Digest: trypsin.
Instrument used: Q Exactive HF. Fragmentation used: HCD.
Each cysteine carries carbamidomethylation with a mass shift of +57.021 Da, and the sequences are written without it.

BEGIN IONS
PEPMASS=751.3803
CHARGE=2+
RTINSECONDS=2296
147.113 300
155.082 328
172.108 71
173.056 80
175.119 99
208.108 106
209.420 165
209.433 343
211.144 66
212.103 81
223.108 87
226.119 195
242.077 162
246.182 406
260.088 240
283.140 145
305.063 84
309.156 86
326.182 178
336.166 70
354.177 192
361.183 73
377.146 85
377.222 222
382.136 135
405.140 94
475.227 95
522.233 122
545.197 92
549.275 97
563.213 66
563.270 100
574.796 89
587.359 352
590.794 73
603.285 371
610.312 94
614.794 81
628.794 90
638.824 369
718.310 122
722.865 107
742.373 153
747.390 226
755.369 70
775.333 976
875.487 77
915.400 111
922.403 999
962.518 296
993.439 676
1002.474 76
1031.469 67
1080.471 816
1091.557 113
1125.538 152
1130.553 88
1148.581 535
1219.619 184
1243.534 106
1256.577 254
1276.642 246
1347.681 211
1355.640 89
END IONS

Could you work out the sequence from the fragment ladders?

For the precursor at m/z 751.3803 in charge state 2+, the neutral mass is 1500.746 Da.

y series, C-terminal residue first, counted from water plus a proton (19.018):
y1 147.113: +128.095 = K
y2 246.182: +99.069 = V
y3 377.222: +131.040 = M
y5 587.359: +210.137 = a gap consistent with L/I + P
y6 747.390: +160.031 = C(+57.02)
y7 875.487: +128.097 = K
y8 962.518: +87.031 = S
y9 1091.557: +129.039 = E
y10 1148.581: +57.024 = G
y11 1219.619: +71.038 = A
y12 1276.642: +57.023 = G
y13 1347.681: +71.039 = A
Beyond the last y ion, up to the whole peptide (MH+): 154.07 = a gap consistent with G + P

The b-ion series, read from the N-terminus, with a start of 1.007 (one proton):
b2 155.082: +154.075 = a gap consistent with G + P
b3 226.119: +71.037 = A
b4 283.140: +57.021 = G
b5 354.177: +71.037 = A
b(n) 755.369: +401.192 = a gap, not read here
b(n) 915.400: +160.031 = C(+57.02)
b(n) 1125.538: +210.138 = a gap consistent with L/I + P
b(n) 1256.577: +131.039 = M
b(n) 1355.640: +99.063 = V
Subtract the last b ion from the whole peptide (MH+, less water): 128.10 = K

Partial sequence: <154.075>AGAGESKC<210.138>MVK.

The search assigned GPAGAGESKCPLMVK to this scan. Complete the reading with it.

GP accounts for the 154.075 gap (calc. 154.074).
PL accounts for the 210.138 gap (calc. 210.137).
Whole peptide: calculated 1500.743 Da, measured 1500.746.

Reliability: 0.99
Peak labels:
1148.581: y10
246.182: y2
638.824: y12²⁺
587.359: y5
155.082: b2
147.113: y1
962.518: y8
1256.577: b13
1276.642: y12
747.390: y6
377.222: y3
1347.681: y13
226.119: b3
354.177: b5
1219.619: y11
326.182: a5
742.373: prec-H2O²⁺
1125.538: b12
283.140: b4
522.233: b7-H2O
1091.557: y9
915.400: b10
722.865: y14²⁺
208.108: b3-H2O
563.270: b12²⁺
610.312: y11²⁺
628.794: b13²⁺
1355.640: b14
574.796: y10²⁺
875.487: y7
755.369: b9
336.166: b5-H2O
211.144: int. PL